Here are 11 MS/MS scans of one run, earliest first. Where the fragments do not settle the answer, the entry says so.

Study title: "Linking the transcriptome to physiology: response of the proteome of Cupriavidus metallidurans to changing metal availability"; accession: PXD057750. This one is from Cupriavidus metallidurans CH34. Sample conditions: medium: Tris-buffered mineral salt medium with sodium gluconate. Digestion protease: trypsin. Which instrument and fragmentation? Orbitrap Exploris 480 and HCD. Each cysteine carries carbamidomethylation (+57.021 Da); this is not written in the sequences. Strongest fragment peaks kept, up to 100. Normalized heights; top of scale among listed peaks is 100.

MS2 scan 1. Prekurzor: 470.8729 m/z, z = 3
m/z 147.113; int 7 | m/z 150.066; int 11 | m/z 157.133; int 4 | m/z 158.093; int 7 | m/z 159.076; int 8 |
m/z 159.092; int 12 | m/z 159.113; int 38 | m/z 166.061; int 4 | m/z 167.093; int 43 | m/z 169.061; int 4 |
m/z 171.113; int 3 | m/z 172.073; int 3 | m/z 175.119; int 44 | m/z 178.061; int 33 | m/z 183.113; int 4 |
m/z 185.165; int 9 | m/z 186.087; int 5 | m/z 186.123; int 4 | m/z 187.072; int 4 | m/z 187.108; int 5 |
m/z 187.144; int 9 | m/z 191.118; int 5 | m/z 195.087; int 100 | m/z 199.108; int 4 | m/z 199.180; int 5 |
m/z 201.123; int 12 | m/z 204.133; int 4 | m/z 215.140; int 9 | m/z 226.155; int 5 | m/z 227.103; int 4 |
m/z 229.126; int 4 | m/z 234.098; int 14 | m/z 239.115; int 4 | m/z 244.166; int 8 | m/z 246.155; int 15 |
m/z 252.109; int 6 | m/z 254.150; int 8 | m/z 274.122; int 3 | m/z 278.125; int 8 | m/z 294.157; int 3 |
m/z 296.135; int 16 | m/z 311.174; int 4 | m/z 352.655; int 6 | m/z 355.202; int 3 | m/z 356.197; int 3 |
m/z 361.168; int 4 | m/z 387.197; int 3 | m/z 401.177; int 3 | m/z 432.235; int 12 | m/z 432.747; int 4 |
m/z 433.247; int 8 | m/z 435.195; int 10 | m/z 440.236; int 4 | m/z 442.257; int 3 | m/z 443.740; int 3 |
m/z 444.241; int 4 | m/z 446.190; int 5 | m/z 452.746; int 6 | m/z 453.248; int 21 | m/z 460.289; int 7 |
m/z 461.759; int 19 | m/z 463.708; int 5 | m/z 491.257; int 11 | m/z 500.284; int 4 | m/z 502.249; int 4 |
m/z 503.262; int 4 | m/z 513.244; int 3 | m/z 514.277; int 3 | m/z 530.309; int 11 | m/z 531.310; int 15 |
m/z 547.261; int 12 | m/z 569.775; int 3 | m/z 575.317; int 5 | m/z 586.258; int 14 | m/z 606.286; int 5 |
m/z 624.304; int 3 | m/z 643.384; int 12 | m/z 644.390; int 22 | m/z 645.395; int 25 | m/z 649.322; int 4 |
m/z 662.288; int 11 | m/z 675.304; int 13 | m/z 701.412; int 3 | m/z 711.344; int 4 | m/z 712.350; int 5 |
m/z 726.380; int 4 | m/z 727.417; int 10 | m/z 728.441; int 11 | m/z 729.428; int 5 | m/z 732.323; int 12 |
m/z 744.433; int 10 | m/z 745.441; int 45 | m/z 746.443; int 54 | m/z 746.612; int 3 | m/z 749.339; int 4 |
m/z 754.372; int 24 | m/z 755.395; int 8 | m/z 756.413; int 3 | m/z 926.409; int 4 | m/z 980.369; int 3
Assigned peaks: 175.119 y1, 246.155 y2, 432.235 y3, 547.261 y4, 662.288 y5, 186.087 b2, 586.258 b5, 229.126 y2-NH3, 169.061 b2-NH3, 158.093 a2, 159.092 W immonium
What it could be:
- GQREDYDDWAR (90%)
Modified residues: none; Formula: C59H83N19O22; Share of listed intensity explained: 14%; Neutral mass: 1409.597 Da

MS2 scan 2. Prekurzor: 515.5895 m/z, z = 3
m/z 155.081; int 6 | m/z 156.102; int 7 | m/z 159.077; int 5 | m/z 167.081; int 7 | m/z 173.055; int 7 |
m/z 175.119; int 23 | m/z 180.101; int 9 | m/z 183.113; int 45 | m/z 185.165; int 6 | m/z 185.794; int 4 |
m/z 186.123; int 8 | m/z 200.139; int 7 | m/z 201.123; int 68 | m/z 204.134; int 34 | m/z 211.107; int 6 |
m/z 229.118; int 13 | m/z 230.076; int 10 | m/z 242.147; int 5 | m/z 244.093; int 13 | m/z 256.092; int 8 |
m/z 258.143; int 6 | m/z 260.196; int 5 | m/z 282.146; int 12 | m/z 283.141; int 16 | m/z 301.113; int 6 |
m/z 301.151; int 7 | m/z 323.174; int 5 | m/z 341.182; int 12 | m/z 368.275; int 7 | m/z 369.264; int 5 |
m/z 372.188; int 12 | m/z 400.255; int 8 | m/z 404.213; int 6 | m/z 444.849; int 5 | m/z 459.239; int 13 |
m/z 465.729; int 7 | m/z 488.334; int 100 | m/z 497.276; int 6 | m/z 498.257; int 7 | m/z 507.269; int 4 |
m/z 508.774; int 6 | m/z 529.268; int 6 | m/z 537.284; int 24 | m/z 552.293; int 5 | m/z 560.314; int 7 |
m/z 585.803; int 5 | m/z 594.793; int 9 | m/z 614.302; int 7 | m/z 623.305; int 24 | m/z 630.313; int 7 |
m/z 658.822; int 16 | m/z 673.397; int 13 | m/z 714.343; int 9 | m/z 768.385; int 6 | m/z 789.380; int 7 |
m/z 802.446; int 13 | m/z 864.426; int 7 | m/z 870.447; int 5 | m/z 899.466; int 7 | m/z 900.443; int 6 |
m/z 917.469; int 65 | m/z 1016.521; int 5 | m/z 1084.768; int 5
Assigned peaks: -
What it could be: no peptide assigned
Neutral mass: 1543.747 Da

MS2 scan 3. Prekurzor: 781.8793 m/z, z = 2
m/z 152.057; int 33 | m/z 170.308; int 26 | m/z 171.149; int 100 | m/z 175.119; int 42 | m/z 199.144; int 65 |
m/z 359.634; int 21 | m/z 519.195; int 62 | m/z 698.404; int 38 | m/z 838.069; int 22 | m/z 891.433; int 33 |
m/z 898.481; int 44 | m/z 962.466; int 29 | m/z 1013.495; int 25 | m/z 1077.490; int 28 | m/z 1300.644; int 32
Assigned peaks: 175.119 y1, 891.433 y9, 962.466 y10, 1077.490 y11, 199.144 b2, 1013.495 y11-CH4SO, 171.149 a2
What it could be:
- VVESADAEAGM[+15.9949]GAALR (90%)
Modified residues: oxidation on M11; Formula: C63H107N19O25S; Share of listed intensity explained: 54%; Neutral mass: 1561.744 Da

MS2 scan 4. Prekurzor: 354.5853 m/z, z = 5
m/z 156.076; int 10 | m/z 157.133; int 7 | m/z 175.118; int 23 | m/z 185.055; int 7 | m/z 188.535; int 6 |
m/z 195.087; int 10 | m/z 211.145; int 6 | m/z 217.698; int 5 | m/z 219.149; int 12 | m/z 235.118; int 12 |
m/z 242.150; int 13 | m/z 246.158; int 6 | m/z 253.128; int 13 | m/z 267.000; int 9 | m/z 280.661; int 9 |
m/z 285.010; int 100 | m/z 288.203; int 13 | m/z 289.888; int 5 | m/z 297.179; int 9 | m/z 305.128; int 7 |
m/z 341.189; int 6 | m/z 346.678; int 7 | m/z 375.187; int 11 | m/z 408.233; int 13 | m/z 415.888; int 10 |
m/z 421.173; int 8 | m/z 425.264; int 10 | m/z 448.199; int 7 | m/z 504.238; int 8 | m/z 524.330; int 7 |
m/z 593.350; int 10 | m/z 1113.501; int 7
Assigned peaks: -
What it could be: no reliable match
Neutral mass: 1767.890 Da

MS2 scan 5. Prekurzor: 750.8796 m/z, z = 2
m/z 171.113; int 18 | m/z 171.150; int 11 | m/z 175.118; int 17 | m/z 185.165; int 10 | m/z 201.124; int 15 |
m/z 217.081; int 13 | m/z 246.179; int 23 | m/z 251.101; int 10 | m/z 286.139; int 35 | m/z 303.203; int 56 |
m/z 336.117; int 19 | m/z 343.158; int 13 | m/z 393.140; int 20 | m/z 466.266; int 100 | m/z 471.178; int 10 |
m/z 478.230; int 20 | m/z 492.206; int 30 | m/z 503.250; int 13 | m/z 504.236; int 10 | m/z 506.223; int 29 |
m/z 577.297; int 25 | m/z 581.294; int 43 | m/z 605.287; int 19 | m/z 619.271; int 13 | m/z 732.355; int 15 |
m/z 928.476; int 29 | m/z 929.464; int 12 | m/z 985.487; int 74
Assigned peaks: 175.118 y1, 619.271 y5, 732.355 y6, 928.476 y8, 201.124 b2
What it could be:
- LSTDVGPVIDEEAR (99%)
Modified residues: none; Formula: C63H105N17O25; Share of listed intensity explained: 13%; Neutral mass: 1499.745 Da

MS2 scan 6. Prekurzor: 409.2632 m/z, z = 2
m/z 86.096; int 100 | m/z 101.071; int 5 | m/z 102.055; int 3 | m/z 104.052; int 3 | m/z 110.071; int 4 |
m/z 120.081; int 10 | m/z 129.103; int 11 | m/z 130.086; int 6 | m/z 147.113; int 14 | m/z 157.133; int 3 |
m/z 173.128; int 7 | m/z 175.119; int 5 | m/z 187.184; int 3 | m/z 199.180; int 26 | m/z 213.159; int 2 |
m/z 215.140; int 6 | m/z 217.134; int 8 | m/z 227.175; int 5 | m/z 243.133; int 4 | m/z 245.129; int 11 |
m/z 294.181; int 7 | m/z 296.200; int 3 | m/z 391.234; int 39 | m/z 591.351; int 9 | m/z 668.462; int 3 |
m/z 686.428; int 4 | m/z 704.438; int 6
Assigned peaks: 147.113 y1, 294.181 y2, 391.234 y3, 591.351 y5, 704.438 y6, 227.175 b2, 129.103 y1-H2O, 130.086 y1-NH3, 686.428 y6-H2O, 296.200 b3-H2O, 199.180 a2, 217.134 int PF-CO, 245.129 int PF, 86.096 L/I immonium, 120.081 F immonium
What it could be:
- LLSLPFK (90%)
Modified residues: none; Formula: C41H68N8O9; Share of listed intensity explained: 84%; Neutral mass: 816.512 Da

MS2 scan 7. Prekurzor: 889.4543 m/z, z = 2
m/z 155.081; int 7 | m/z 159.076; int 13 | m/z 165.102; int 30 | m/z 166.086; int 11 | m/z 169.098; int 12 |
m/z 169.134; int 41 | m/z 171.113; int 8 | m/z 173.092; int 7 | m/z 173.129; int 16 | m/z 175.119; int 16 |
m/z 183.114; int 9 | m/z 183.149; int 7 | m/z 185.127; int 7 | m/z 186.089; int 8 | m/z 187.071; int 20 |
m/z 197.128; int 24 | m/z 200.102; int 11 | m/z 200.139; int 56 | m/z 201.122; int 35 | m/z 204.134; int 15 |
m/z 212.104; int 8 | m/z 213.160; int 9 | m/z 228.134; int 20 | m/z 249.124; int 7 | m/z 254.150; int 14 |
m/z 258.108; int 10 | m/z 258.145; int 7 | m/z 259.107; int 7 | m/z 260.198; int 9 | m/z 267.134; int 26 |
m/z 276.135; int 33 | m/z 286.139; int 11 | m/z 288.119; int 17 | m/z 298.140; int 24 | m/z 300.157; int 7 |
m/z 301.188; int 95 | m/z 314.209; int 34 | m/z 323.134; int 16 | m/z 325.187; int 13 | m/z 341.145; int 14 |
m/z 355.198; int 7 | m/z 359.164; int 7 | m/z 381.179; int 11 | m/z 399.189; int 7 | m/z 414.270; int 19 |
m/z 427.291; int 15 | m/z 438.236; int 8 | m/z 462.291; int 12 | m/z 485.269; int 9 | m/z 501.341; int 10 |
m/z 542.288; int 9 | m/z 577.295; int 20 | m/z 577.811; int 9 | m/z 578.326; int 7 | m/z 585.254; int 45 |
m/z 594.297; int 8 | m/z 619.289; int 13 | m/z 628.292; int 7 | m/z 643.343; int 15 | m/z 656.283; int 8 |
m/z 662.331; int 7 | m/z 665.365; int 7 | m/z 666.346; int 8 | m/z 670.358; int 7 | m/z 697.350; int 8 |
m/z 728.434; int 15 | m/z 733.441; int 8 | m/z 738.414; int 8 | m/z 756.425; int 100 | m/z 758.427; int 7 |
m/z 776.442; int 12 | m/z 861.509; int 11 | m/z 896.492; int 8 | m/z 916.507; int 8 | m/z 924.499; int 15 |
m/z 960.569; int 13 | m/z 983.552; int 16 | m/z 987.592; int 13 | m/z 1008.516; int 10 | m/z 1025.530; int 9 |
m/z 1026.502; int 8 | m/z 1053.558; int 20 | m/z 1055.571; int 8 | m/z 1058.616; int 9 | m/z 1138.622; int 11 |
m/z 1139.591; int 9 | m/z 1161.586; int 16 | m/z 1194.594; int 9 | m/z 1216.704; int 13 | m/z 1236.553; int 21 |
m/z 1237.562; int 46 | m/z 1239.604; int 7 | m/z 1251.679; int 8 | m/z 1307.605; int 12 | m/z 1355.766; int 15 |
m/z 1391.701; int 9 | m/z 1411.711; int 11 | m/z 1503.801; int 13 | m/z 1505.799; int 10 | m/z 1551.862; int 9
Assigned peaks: -
What it could be: unassigned
Neutral mass: 1776.894 Da

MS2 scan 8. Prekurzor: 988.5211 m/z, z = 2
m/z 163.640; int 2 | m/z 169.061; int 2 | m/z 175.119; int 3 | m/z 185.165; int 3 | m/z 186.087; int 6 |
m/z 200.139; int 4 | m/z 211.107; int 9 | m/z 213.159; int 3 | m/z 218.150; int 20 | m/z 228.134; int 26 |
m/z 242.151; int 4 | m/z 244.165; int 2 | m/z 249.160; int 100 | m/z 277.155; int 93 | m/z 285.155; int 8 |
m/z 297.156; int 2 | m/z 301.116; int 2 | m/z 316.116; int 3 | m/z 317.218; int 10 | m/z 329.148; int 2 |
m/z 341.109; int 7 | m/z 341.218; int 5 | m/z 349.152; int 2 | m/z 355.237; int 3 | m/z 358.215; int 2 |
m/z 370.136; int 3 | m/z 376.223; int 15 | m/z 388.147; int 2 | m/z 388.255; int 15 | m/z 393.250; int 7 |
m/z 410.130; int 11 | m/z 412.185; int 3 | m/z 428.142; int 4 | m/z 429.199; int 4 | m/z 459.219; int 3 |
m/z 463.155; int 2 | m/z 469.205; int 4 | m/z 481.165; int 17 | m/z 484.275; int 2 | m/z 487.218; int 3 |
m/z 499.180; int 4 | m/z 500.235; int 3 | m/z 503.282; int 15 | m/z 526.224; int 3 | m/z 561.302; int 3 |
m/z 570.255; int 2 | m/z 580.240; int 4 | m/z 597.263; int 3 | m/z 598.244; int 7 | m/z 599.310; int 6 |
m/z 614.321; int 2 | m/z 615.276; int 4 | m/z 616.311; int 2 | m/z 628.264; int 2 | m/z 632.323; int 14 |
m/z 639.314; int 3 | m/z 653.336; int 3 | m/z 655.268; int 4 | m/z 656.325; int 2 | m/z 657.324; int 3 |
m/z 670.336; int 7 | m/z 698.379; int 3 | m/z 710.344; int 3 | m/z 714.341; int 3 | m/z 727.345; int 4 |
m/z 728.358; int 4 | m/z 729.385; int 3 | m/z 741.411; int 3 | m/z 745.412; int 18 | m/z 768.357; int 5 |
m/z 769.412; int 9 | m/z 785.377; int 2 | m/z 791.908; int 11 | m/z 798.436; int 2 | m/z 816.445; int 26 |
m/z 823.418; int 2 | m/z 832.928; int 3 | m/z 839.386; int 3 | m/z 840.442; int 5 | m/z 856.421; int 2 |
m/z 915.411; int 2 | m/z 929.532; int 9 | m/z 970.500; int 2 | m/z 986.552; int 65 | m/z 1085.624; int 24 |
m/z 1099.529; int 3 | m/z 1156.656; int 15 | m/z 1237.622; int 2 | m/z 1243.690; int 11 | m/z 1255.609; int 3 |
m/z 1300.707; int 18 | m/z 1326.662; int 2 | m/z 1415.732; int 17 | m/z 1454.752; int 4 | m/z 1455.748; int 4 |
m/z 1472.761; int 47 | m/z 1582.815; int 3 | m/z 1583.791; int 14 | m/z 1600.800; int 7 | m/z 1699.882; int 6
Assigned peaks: -
What it could be: no confident match
Neutral mass: 1975.028 Da

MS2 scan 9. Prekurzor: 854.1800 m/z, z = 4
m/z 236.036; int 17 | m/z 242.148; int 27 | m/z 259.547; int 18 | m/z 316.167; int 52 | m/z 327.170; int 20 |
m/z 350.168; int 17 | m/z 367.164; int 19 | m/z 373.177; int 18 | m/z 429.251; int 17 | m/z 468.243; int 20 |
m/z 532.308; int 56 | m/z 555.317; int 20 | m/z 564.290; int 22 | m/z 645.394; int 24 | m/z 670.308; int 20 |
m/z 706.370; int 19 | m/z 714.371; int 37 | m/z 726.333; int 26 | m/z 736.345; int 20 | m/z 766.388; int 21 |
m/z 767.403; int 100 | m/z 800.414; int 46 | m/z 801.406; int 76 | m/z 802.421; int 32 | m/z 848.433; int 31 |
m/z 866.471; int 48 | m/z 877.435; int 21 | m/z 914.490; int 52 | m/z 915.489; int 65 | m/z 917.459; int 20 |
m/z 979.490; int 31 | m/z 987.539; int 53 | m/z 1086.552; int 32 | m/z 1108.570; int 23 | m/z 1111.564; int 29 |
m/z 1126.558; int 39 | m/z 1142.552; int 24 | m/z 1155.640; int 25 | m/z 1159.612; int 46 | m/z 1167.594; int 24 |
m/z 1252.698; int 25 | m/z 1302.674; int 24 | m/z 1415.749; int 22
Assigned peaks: 532.308 y6, 645.394 y7, 987.539 y11, 1302.674 y14, 316.167 b3, 429.251 b4, 706.370 b7
What it could be:
- MAILYGGSVKPDNAAELFSM[+15.9949]SDIDGGLIGGASLK (60%)
- something unlisted (40%)
Neutral mass: 3412.691 Da

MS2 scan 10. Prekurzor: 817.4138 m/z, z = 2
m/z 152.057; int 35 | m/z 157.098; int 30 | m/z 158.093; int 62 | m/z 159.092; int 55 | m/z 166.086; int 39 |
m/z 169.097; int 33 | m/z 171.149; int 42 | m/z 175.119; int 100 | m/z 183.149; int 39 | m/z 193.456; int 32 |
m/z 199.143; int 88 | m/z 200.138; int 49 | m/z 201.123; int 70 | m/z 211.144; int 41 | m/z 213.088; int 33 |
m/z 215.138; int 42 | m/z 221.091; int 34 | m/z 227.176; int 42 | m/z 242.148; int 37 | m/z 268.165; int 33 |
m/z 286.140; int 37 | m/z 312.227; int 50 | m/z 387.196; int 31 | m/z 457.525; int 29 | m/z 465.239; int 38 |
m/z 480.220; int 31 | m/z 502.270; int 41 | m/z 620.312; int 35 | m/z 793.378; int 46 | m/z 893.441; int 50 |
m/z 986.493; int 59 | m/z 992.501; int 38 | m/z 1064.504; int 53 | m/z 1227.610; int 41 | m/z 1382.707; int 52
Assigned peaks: -
What it could be: not identified
Neutral mass: 1632.813 Da

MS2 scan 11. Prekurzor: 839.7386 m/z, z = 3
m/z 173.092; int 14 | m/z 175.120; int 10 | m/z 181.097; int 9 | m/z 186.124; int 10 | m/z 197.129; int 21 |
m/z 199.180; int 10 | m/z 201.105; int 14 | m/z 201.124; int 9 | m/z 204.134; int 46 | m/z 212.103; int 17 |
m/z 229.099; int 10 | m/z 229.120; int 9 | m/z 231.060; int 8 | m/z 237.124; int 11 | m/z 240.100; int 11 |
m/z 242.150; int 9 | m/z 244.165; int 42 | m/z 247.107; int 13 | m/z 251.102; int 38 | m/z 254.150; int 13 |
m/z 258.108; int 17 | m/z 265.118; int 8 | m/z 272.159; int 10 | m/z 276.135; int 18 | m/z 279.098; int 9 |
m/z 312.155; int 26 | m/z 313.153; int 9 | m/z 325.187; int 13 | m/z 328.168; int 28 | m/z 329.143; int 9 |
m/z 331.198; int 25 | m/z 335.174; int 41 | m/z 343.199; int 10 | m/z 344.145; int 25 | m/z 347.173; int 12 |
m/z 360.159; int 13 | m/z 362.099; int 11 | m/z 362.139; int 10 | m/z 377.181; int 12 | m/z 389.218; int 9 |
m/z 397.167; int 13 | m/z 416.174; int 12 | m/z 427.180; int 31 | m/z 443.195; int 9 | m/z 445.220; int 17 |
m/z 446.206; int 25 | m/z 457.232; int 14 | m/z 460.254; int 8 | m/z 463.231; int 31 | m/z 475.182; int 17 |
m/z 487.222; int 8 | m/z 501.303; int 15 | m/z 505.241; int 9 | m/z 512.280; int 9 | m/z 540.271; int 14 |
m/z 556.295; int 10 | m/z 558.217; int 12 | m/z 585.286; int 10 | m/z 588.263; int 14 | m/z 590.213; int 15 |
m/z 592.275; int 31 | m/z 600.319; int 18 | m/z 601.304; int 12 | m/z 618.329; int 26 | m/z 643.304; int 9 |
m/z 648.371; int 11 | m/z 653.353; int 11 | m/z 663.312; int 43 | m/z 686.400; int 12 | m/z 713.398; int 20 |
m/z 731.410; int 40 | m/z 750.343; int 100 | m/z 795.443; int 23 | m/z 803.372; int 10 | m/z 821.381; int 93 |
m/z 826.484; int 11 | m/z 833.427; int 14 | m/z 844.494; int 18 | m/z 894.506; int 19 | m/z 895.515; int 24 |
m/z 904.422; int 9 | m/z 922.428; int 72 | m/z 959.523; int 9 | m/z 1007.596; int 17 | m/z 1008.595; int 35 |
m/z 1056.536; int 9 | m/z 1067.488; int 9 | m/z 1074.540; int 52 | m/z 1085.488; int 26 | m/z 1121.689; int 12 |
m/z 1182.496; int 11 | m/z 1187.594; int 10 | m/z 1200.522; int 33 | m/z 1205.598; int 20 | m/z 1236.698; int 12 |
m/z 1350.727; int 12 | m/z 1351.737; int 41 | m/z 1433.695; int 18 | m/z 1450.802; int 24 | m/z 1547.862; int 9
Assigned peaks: -
What it could be: no reliable match
Neutral mass: 2516.194 Da
Several fragments fit a peptide of similar m/z: MPVDDILVFFGLSPK [z=2] - 229.099 b2, 244.165 y2, 328.168 b3, 331.198 y3, 443.195 b4, 501.303 y5, 648.371 y6, 795.443 y7, 894.506 y8, 1007.596 y9, 1350.727 y12